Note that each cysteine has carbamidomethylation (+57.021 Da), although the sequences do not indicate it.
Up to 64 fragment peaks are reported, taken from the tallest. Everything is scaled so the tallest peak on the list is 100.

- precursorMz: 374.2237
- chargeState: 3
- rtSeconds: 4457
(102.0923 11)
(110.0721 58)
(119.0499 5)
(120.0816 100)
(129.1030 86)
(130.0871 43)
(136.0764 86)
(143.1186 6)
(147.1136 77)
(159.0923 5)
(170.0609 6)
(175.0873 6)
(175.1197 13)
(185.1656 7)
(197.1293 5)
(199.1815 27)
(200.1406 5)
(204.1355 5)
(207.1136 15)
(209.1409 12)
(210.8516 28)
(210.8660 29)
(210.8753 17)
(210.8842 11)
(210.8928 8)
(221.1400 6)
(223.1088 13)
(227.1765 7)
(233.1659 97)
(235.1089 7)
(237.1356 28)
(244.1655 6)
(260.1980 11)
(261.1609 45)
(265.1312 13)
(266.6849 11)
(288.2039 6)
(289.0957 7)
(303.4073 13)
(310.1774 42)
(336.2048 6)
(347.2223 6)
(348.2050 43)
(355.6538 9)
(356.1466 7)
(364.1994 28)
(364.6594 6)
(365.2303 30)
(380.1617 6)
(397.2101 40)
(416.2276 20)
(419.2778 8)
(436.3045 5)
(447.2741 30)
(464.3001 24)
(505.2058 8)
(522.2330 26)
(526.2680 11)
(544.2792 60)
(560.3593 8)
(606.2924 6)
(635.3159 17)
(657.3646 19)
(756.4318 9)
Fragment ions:
- 147.1136: y_1 +K
- 310.1774: y_2 +Y
- 397.2101: y_3 +S
- 544.2792: y_4 +F
- 657.3646: y_5 +I
- 756.4318: y_6 +V
- 365.2303: b_3 +KVH
- 464.3001: b_4 +V
- 129.1030: y_1-H2O
- 130.0871: y_1-NH3
- 526.2680: y_4-H2O
- 347.2223: b_3-H2O
- 348.2050: b_3-NH3
- 447.2741: b_4-NH3
- 560.3593: b_5-NH3
- 436.3045: a_4
- 207.1136: FS-CO internal
- 209.1409: VH-CO internal
- 233.1659: IF-CO internal
- 235.1089: FS internal
- 237.1356: VH internal
- 261.1609: IF internal
- 336.2048: VHV internal
- 110.0721: immonium H
- 120.0816: immonium F
- 136.0764: immonium Y
Candidate: KVHVIFSYK
P(correct): 0.99
Modifications: none
Monoisotopic mass: 1119.6441 Da
Precursor mass error: +4.6 ppm
Intensity explained: 70%
Cleavages seen: 6 of 8
Protein's organism: Drosophila melanogaster

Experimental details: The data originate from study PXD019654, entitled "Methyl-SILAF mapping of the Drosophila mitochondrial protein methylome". Sample from Drosophila melanogaster. Enzymatic digestion was performed using trypsin. Precursors were fragmented using HCD.